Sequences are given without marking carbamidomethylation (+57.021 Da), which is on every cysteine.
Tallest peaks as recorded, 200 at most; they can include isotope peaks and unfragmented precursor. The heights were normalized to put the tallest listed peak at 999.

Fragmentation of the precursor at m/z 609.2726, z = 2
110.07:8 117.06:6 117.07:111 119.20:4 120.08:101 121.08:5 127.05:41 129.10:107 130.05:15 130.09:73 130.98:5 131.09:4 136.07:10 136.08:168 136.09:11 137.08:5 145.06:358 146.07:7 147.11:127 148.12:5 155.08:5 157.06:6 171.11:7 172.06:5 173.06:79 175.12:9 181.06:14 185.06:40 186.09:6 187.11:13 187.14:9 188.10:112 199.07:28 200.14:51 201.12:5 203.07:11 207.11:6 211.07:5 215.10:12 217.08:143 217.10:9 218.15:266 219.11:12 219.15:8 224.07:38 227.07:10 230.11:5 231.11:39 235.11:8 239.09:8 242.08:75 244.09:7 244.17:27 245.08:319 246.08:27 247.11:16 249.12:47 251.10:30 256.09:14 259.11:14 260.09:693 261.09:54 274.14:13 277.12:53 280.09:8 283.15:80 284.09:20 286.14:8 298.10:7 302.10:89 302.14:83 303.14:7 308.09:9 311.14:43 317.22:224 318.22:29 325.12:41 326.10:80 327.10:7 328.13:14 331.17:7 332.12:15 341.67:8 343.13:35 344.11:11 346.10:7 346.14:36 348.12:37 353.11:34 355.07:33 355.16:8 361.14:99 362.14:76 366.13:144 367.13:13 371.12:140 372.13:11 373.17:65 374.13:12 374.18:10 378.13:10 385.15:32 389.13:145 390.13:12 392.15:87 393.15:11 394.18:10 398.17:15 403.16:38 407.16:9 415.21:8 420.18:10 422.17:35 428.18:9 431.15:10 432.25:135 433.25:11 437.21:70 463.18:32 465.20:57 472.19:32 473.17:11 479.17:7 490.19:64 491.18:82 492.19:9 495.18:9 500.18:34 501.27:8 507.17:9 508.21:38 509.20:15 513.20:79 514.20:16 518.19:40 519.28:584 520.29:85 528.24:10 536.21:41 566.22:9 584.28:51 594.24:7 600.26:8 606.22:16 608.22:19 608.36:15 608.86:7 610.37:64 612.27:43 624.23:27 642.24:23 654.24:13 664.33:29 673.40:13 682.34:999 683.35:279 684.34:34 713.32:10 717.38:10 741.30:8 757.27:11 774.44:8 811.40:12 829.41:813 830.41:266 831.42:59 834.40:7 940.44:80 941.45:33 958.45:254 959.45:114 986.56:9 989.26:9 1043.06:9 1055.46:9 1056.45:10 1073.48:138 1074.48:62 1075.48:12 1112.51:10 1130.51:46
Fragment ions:
117.07: a2
120.08: immonium F
121.08: immonium F isotope
127.05: b2-H2O
129.10: y1-H2O
130.09: y1-NH3
131.09: y1-NH3 isotope
136.08: immonium Y
137.08: immonium Y isotope
145.06: b2
146.07: b2 isotope
147.11: y1
148.12: y1 isotope
171.11: int VA
173.06: int GD
185.06: int SD-H2O
187.11: int DV-CO
200.14: y2-H2O
201.12: y2-NH3
203.07: int SD
215.10: int DV
217.08: int DE-CO
218.15: y2
219.15: y2 isotope
227.07: int DE-H2O
242.08: b3-H2O
245.08: int DE
246.08: int DE isotope
249.12: int EF-CO
251.10: int YS
259.11: int EF-H2O
260.09: b3
261.09: b3 isotope
277.12: int EF
283.15: int FY-CO
284.09: int GDE-H2O
286.14: int DVA
302.10: int GDE
302.14: int SDV
303.14: int SDV isotope
311.14: int FY
317.22: y3
318.22: y3 isotope
341.67: y6²⁺
348.12: int YSD-H2O
361.14: a4
366.13: int YSD
367.13: int YSD isotope
371.12: b4-H2O
372.13: b4-H2O isotope
373.17: int SDVA
374.13: int DEF-H2O
374.18: int SDVA isotope
389.13: b4
390.13: b4 isotope
392.15: int DEF
393.15: int DEF isotope
398.17: int FYS
415.21: y7²⁺
432.25: y4
433.25: y4 isotope
465.20: int YSDV
501.27: y5-H2O
508.21: a5
513.20: int FYSD
514.20: int FYSD isotope
518.19: b5-H2O
519.28: y5
520.29: y5 isotope
528.24: y9-H2O²⁺
536.21: b5
600.26: parent-H2O²⁺
664.33: y6-H2O
682.34: y6
683.35: y6 isotope
811.40: y7-H2O
829.41: y7
830.41: y7 isotope
831.42: y7 2nd isotope
940.44: y8-H2O
941.45: y8-H2O isotope
958.45: y8
959.45: y8 isotope
1056.45: y9-NH3
1073.48: y9
1074.48: y9 isotope
1075.48: y9 2nd isotope
1130.51: y10
Best match: SGDEFYSDVAK, 0.99
Molecular formula: C53H76N12O21
Error: +4.8 ppm
Bonds covered: 10 of 10
Neutral mass: 1216.531 Da

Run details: Material from Homo sapiens was analysed. The fragments were produced by HCD.